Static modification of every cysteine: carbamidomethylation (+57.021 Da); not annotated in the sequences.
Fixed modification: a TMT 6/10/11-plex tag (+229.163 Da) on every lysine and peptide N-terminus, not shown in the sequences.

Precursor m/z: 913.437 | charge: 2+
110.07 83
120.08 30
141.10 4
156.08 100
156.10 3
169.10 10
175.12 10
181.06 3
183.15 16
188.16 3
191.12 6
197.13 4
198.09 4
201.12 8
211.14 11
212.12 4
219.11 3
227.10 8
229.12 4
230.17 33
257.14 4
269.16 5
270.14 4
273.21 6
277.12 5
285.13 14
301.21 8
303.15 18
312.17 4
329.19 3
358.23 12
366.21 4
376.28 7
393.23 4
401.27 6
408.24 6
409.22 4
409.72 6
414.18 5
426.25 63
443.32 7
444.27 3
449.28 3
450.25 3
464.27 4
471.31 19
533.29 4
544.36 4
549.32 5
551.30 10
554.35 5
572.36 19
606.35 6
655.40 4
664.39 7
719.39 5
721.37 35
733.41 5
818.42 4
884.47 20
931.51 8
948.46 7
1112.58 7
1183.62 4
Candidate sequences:
  AGLTM[Oxidation]NDIDAFEFH: 99%
Modified residues: oxidation on M5
Chemical formula: C78[13C]4H121N18[15N]O26S
Calculated monoisotopic mass: 1824.8555 Da
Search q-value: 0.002
Species: Mus musculus
Observed mass: 1824.859 Da
Cleavage: one end was not made by the enzyme
Order taken from the database: N6-D7, I8-E12
Assignments: 110.07 -> H immonium, 120.08 -> F immonium, 156.08 -> y1, 191.12 -> int(AF-CO), 201.12 -> int(DI-CO), 219.11 -> int(AF), 229.12 -> int(DI), 230.17 -> intact tag, 273.21 -> a1, 277.12 -> int(FE), 285.13 -> y2-H2O, 301.21 -> b1, 303.15 -> y2, 358.23 -> b2, 414.18 -> y3-H2O, 443.32 -> a3, 471.31 -> b3, 544.36 -> a4, 554.35 -> b4-H2O, 572.36 -> b4, 655.40 -> b5-CH4SO, 719.39 -> b5, 884.47 -> b7-CH4SO, 948.46 -> b7, 1112.58 -> b9-CH4SO, 1183.62 -> b10-CH4SO

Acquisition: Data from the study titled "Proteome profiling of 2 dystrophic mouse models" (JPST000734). The sample analysed here came from Mus musculus. The sample: strain: C57BL/6 background; material: tibialis anterior muscle; health: mixed: healthy and Duchenne muscular dystrophy models; time: 80 weeks of age; multiplexed genotypes: wild type, mdx, mdx52 (3 mice each); fraction: IEF fraction 16. Protease: trypsin. Recorded with HCD fragmentation (instrument: Q Exactive).